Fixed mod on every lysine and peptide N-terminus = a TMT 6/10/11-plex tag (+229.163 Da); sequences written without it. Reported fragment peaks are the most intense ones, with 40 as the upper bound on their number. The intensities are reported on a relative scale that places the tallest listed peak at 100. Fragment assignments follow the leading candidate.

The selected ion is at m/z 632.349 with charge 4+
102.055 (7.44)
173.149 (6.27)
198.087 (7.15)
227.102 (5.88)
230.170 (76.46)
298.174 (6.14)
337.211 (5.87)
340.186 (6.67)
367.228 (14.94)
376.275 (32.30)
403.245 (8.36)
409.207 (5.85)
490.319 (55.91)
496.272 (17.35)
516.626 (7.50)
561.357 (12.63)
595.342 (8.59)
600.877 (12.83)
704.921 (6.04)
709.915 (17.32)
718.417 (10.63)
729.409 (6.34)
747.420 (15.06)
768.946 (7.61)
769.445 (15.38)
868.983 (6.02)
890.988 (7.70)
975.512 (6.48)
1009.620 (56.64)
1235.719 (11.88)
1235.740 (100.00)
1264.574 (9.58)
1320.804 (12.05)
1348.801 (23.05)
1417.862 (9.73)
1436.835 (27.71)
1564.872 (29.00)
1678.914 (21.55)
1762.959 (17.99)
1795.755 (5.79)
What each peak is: y1 +K at 376.275, y2 +N at 490.319, y3 +A at 561.357, y5 +EG at 747.420, b1 +H at 367.228, b2 +E at 496.272, b3 +V at 595.342, b3++ at 298.174, b5 +GK at 1009.620, b5+++ at 337.211, b7 +PE at 1235.719, b8 +I at 1348.801, b9++ +S at 718.417, b10 +E at 1564.872, b11 +N at 1678.914, y5-H2O at 729.409, a8 at 1320.804, int. PE at 227.102, int. PEI at 340.186, imm. E at 102.055, intact tag at 230.170
ID: HEVGKPEISENTEGANK - confident, 99%
Matched intensity: 60%; Bond coverage: 13 of 16; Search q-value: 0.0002; Taxon: Canis lupus

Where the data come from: The specimen is from Canis lupus familiaris. The sample: strain: MDCK-II. Peptides were generated by digestion with trypsin. What were the spectra measured on? Orbitrap Fusion Lumos.